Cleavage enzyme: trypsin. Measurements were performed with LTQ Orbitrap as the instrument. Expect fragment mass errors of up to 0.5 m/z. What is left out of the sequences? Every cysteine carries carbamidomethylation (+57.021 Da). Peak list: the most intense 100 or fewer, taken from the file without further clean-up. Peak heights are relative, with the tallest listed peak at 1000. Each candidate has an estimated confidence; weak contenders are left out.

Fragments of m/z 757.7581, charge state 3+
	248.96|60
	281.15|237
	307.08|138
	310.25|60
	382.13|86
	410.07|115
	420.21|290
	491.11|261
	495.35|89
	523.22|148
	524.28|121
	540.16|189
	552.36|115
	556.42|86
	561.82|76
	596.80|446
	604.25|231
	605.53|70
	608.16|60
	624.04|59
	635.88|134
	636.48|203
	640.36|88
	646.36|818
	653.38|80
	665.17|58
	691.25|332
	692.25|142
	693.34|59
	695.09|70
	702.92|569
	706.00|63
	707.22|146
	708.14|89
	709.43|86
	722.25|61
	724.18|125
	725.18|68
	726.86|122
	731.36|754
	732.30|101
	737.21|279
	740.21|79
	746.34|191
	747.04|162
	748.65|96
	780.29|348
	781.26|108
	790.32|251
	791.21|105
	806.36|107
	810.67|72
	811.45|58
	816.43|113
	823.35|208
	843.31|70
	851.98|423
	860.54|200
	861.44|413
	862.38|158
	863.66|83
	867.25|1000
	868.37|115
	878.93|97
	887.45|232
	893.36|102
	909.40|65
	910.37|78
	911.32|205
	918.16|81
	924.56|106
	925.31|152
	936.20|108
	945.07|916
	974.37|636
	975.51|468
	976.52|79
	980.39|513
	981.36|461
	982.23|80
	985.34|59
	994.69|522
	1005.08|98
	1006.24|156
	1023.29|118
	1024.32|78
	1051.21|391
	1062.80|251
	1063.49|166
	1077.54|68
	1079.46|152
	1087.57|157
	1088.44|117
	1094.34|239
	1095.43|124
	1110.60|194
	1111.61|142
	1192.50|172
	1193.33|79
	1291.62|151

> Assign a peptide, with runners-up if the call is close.
VALVDAADRPLAVLSDIEIYK
Confidence: 0.99

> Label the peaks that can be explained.
310.25 y2 | 665.17 y5 | 780.29 y6 | 867.25 y7 | 980.39 y8 | 1079.46 y9 | 816.43 y14(2+) | 851.98 y15(2+) | 887.45 y16(2+) | 945.07 y17(2+) | 994.69 y18(2+) | 1051.21 y19(2+) | 640.36 b7 | 911.32 b9 | 1192.50 b12 | 596.80 b12(2+) | 1291.62 b13 | 646.36 b13(2+) | 702.92 b14(2+) | 746.34 b15(2+) | 860.54 b17(2+) | 1077.54 y20-18(2+) | 893.36 b9-18 | 552.36 y4 or b11-18(2+) | 737.21 b8-18 or b15-18(2+) | 781.26 y6 M+1 | 868.37 y7 M+1 | 1193.33 b12 M+1

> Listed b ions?
b7, b9, b12, b13, b14, b15 and b17.

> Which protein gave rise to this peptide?
sulfate adenylyltransferase (LOC_Os03g53230, Q84MN8), residues 165 to 185 (not unique: other genes encoding it, 1).

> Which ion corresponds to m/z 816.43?
The signal at m/z 816.43 corresponds to y14(2+), namely the last 14 residues (DRPLAVLSDIEIYK), charge 2+.

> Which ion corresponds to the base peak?
What appears at m/z 867.25 is y7, namely the last 7 residues (SDIEIYK), charge 1+.